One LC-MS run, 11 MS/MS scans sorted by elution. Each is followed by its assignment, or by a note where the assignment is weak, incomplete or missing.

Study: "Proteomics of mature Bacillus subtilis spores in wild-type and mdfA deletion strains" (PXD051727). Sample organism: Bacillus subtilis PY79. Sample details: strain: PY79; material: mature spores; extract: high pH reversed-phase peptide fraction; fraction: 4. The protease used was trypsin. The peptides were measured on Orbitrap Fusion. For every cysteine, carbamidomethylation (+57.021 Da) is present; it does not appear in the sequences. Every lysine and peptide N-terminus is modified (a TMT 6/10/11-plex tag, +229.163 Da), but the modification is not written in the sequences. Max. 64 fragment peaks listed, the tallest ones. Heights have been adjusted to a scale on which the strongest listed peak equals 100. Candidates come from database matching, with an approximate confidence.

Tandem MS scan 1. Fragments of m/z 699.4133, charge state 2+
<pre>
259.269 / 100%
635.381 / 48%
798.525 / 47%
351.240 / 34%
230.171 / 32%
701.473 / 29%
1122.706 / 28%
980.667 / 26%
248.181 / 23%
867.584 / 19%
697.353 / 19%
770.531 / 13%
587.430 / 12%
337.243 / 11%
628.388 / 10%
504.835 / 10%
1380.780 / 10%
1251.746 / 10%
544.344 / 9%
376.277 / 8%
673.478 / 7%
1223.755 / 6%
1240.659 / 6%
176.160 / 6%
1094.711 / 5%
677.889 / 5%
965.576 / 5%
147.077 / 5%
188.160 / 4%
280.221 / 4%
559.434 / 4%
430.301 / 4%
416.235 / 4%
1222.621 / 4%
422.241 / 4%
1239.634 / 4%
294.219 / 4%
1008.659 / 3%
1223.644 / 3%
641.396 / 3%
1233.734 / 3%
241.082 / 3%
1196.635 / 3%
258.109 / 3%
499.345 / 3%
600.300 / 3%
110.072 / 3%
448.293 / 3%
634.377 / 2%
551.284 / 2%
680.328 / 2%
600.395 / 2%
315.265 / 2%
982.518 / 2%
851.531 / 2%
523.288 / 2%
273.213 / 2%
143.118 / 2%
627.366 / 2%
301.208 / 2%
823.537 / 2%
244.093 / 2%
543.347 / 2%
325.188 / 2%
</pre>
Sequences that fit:
* KNPPINEQ - 0.99
Labelled peaks:
y1: 147.08
y5: 600.30
y6: 697.35
b1: 587.43
b2: 701.47
b3: 798.53
b4²⁺: 448.29
b5: 1008.66
b5²⁺: 504.84
b6: 1122.71
b7: 1251.75
y2-H2O: 258.11
y6-NH3: 680.33
b7-H2O: 1233.73
a1: 559.43
a2: 673.48
a3: 770.53
a5: 980.67
a6: 1094.71
a7: 1223.76
internal-PIN: 325.19
internal-NPPI: 422.24
internal-PPINE: 551.28
whole tag: 230.17

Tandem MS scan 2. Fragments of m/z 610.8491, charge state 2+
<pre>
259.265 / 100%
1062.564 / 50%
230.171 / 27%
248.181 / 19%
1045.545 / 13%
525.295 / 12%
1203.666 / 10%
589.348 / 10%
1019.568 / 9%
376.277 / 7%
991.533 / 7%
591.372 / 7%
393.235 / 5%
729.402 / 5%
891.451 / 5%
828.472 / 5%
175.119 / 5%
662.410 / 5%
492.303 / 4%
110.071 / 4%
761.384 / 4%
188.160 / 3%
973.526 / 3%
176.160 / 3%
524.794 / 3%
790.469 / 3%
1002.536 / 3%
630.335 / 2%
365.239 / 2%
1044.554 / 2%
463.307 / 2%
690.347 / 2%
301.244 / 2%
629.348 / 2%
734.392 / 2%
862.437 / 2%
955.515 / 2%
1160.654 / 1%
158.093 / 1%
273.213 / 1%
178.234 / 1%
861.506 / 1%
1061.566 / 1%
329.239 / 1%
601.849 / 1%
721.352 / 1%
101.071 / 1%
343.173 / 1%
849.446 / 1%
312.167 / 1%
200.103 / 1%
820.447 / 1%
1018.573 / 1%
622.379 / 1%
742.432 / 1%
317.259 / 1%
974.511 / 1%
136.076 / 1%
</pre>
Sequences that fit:
* YVVAQANAR - 0.90
Labelled peaks:
y1: 175.12
y6: 630.34
y7: 729.40
y8: 828.47
b1: 393.24
b2: 492.30
b3: 591.37
b4: 662.41
b5: 790.47
b6: 861.51
y1-NH3: 158.09
y3-NH3: 343.17
a1: 365.24
prec-H2O²⁺: 601.85
Q immonium: 101.07
Y immonium: 136.08
whole tag: 230.17

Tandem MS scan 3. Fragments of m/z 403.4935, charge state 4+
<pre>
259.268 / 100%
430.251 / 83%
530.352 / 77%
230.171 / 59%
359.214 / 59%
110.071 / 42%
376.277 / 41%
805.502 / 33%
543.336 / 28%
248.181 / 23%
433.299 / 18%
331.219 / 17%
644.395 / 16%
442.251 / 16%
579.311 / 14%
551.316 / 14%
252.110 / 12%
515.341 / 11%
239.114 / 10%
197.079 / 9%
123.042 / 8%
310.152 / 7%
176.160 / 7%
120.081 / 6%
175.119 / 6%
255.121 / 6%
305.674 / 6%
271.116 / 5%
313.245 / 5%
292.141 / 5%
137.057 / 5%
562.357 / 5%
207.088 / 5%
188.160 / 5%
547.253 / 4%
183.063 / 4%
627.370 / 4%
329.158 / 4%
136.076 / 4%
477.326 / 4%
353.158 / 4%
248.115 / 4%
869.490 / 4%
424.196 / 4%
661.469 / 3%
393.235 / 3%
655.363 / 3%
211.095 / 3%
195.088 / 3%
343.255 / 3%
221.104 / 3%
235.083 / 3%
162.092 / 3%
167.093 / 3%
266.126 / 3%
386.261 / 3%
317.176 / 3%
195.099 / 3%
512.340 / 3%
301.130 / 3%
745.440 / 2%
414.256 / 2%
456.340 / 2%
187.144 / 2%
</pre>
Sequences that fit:
* EAIIATHNPGK isolated at M+2 - 0.99
Labelled peaks:
y1: 376.28
y2: 433.30
y3: 530.35
y4: 644.40
b1: 359.21
b2: 430.25
b3: 543.34
y3-H2O: 512.34
y4-NH3: 627.37
a1: 331.22
a3: 515.34
internal-TH-H2O: 221.10
internal-TH: 239.11
internal-HN: 252.11
internal-ATH-H2O: 292.14
internal-ATH: 310.15
internal-THN: 353.16
internal-ATHN: 424.20
H immonium: 110.07
whole tag: 230.17

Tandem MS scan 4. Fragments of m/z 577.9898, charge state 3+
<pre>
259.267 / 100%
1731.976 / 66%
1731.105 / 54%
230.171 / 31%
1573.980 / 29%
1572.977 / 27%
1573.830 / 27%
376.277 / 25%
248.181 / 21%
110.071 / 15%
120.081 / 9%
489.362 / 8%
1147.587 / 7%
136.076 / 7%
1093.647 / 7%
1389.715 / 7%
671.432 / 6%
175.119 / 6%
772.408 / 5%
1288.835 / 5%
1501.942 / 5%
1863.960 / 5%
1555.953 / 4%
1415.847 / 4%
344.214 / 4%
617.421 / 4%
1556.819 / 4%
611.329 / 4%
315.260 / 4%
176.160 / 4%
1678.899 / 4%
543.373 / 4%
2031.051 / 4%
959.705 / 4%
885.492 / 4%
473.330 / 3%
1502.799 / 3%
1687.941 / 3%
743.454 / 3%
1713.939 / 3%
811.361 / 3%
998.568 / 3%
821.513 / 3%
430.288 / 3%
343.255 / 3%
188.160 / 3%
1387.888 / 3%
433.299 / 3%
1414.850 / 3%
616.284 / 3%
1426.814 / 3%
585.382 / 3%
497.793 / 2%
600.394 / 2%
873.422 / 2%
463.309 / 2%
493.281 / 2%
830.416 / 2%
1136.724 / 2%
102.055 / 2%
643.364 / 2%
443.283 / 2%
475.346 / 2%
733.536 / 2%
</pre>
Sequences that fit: no confident match

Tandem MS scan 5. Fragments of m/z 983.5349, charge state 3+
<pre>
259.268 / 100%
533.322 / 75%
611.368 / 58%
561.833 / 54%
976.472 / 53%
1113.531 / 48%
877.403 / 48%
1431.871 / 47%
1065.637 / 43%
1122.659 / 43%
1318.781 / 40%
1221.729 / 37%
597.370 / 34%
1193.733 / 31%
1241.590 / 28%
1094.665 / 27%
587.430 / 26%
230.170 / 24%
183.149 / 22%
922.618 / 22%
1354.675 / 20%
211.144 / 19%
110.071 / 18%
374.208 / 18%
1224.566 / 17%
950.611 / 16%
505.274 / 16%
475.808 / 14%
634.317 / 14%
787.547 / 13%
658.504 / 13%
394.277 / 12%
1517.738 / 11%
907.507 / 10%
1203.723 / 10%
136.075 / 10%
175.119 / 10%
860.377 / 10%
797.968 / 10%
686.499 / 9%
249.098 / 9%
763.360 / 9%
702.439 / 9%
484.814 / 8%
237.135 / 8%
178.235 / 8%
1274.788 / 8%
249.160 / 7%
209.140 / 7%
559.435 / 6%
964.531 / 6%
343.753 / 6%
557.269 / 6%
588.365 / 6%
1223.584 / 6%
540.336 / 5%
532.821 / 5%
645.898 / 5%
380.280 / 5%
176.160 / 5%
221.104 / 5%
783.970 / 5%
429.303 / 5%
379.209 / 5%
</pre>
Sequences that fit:
* KVTYN[Deamidated]GVPIYIQHVNEETGTAR - 0.99
Labelled peaks:
y1: 175.12
y5: 505.27
y6: 634.32
y7: 763.36
y8: 877.40
y9: 976.47
y10: 1113.53
y10²⁺: 557.27
y11: 1241.59
y12: 1354.68
y13: 1517.74
b1: 587.43
b2: 686.50
b2²⁺: 343.75
b3: 787.55
b3²⁺: 394.28
b4: 950.61
b4²⁺: 475.81
b5: 1065.64
b5²⁺: 533.32
b6: 1122.66
b6²⁺: 561.83
b7: 1221.73
b7²⁺: 611.37
b8: 1318.78
b9: 1431.87
b10²⁺: 797.97
y8-NH3: 860.38
y11-H2O: 1223.58
y11-NH3: 1224.57
b7-H2O: 1203.72
a1: 559.44
a2: 658.50
a4: 922.62
a6: 1094.67
a7: 1193.73
internal-PI-CO: 183.15
internal-HV-CO: 209.14
internal-PI: 211.14
internal-HV: 237.14
internal-PIY: 374.21
internal-IQH: 379.21
H immonium: 110.07
Y immonium: 136.08
whole tag: 230.17

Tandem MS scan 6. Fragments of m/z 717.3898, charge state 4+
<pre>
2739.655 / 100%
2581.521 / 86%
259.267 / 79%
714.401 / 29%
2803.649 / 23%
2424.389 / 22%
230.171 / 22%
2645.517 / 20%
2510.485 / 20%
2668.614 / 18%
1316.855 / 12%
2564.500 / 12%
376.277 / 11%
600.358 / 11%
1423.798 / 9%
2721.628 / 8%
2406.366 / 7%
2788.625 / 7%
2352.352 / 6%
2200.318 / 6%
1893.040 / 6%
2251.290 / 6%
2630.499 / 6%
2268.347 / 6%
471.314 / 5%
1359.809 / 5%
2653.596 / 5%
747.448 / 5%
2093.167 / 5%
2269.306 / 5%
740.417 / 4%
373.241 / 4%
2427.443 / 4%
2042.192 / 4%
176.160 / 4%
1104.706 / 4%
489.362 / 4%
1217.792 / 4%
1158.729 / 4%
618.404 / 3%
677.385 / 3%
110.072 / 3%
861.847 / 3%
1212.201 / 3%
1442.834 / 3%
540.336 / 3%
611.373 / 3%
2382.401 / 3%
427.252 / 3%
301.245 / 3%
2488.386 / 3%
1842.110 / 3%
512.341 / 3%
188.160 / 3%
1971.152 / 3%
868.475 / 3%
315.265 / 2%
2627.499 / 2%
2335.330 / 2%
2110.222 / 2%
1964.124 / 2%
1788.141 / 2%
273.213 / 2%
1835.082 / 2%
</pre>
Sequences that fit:
* AGLENPVPSHEM[Oxidation]PLKDWDK - 0.80
Labelled peaks:
y1: 376.28
y3: 677.39
y7: 1359.81
b3: 471.31
b4: 600.36
b5: 714.40
y12-CH4SO: 1893.04
a1: 273.21
H immonium: 110.07
whole tag: 230.17

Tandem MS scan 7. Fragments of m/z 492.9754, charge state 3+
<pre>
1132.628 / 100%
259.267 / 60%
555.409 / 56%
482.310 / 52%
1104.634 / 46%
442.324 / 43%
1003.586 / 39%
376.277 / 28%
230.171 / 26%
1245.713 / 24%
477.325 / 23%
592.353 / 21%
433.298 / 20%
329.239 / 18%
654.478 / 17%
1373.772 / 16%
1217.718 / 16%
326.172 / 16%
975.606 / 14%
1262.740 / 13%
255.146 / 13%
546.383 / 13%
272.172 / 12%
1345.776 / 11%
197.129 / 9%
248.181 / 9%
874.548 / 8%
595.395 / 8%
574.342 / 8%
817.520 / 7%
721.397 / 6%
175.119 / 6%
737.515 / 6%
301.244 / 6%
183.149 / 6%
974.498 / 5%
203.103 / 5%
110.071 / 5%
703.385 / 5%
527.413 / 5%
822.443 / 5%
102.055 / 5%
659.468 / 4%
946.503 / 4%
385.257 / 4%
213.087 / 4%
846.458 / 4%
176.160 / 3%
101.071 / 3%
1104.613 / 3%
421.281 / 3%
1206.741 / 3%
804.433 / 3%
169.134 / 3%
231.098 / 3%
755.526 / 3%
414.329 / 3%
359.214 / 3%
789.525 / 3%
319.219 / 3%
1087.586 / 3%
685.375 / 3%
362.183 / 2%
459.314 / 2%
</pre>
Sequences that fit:
* VLLVTEDTK isolated at M+1 - 0.99
Labelled peaks:
y1: 376.28
y2: 477.33
y3: 592.35
y4: 721.40
y5: 822.44
y8²⁺: 574.34
b1: 329.24
b2: 442.32
b3: 555.41
b4: 654.48
b5: 755.53
y2-H2O: 459.31
y4-H2O: 703.39
y5-H2O: 804.43
b5-H2O: 737.52
a1: 301.24
a2: 414.33
a3: 527.41
E immonium: 102.06
whole tag: 230.17

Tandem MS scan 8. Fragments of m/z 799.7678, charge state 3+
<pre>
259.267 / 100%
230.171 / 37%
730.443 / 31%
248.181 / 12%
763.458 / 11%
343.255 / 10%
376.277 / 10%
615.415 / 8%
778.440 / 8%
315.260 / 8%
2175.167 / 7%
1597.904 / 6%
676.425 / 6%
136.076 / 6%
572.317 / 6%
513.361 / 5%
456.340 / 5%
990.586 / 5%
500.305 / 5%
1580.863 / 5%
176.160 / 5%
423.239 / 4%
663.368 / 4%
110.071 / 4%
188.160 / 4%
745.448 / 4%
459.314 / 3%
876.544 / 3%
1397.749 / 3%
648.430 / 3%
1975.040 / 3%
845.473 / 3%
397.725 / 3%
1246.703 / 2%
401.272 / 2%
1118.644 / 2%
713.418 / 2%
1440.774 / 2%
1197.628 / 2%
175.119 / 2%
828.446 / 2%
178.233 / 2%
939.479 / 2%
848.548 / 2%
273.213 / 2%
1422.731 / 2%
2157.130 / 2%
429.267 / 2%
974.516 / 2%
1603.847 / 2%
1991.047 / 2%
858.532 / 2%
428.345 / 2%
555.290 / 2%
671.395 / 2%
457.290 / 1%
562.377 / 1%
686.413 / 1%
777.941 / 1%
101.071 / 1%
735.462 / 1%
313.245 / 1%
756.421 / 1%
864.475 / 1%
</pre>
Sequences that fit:
* LLGYSINQQIEN[Deamidated]DRM[Oxidation]K - 0.75
* LLGYSINQQIENDRM[Oxidation]K isolated at M+1 - 0.15
Labelled peaks (best match):
y1: 376.28
y4²⁺: 397.73
b1: 343.26
b2: 456.34
b3: 513.36
b4: 676.43
b5: 763.46
b6: 876.54
b7: 990.59
b8: 1118.64
b9: 1246.70
b12: 1603.85
y2-CH4SO: 459.31
y3-CH4SO: 615.42
y4-CH4SO: 730.44
y5-CH4SO: 845.47
y6-CH4SO: 974.52
y15-CH4SO: 1991.05
b5-H2O: 745.45
b6-H2O: 858.53
a1: 315.26
a2: 428.35
a4: 648.43
a5: 735.46
a6: 848.55
prec-CH4SO³⁺: 778.44
Q immonium: 101.07
Y immonium: 136.08
whole tag: 230.17

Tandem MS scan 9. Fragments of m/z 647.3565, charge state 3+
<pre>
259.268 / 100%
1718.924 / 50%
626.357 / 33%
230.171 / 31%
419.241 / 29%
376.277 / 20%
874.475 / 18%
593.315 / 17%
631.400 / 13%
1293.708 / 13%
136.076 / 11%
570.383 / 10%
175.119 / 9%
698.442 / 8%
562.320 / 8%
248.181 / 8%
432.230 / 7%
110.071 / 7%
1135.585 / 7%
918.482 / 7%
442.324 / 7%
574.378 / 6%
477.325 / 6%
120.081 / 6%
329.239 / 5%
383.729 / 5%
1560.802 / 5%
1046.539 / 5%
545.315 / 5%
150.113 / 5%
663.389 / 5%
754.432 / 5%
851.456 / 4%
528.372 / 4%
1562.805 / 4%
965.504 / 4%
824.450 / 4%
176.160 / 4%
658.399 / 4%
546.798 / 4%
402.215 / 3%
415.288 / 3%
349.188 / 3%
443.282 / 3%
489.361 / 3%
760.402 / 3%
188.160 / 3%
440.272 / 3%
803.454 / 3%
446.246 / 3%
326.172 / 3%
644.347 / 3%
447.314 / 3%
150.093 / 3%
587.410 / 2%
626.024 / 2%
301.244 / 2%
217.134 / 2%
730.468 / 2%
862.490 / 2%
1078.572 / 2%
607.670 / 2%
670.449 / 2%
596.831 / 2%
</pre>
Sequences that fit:
* ESFPLN[Deamidated]QYVGPTK isolated at M+1 - 0.90
Labelled peaks:
y1: 376.28
y2: 477.33
y3: 574.38
y4: 631.40
y5: 730.47
b2: 446.25
b3: 593.32
b5: 803.45
b6: 918.48
b7: 1046.54
F immonium: 120.08
Y immonium: 136.08
whole tag: 230.17

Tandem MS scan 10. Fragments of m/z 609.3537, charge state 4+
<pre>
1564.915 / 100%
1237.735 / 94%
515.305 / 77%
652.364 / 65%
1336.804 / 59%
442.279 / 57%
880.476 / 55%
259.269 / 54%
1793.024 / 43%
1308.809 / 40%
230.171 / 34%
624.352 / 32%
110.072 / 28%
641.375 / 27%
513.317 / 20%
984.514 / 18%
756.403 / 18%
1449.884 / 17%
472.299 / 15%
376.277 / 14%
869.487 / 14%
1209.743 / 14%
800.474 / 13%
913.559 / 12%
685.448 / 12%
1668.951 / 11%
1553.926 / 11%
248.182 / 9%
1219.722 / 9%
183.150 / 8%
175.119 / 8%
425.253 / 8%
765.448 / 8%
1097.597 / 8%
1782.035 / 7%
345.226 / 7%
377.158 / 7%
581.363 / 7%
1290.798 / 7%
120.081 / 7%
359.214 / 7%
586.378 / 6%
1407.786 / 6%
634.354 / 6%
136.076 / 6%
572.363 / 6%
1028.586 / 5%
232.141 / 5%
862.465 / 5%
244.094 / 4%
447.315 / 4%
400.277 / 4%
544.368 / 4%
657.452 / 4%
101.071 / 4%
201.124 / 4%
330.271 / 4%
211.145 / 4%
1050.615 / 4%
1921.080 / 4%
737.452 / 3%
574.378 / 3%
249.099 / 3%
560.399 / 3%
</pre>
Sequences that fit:
* GLDHLDKVIDIDQAPIGR isolated at M+1 - 0.99
Labelled peaks:
y1: 175.12
y2: 232.14
y3: 345.23
y4: 442.28
y5: 513.32
y6: 641.38
y7: 756.40
y8: 869.49
y9: 984.51
y10: 1097.60
y12: 1553.93
y13: 1668.95
y14: 1782.04
b2: 400.28
b3: 515.31
b4: 652.36
b5: 765.45
b6: 880.48
b7: 1237.74
b8: 1336.80
b9: 1449.88
b10: 1564.92
b12: 1793.02
b13: 1921.08
y4-NH3: 425.25
y6-NH3: 624.35
b4-H2O: 634.35
b6-H2O: 862.47
b7-H2O: 1219.72
a5: 737.45
a7: 1209.74
a8: 1308.81
internal-PI-CO: 183.15
internal-PI: 211.15
internal-DQ: 244.09
internal-DKV: 572.36
internal-LDK: 586.38
internal-LDKV: 685.45
Q immonium: 101.07
H immonium: 110.07
whole tag: 230.17

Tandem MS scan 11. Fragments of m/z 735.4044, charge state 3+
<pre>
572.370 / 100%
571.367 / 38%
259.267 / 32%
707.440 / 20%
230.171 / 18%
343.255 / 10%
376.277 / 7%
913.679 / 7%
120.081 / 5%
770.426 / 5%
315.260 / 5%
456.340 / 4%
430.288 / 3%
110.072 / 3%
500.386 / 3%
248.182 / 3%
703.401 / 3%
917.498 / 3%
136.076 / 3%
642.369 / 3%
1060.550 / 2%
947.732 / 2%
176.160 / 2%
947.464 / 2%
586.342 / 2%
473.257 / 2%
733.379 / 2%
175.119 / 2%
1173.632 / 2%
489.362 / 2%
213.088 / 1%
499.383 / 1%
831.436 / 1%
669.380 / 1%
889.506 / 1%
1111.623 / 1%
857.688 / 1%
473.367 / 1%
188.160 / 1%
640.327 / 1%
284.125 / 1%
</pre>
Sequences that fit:
* SIPDQFIIIDEAQNLTR isolated at M+2 - 0.75
Labelled peaks:
y1: 175.12
y7: 831.44
b2: 430.29
b4: 642.37
b5: 770.43
b6: 917.50
a6: 889.51
F immonium: 120.08
whole tag: 230.17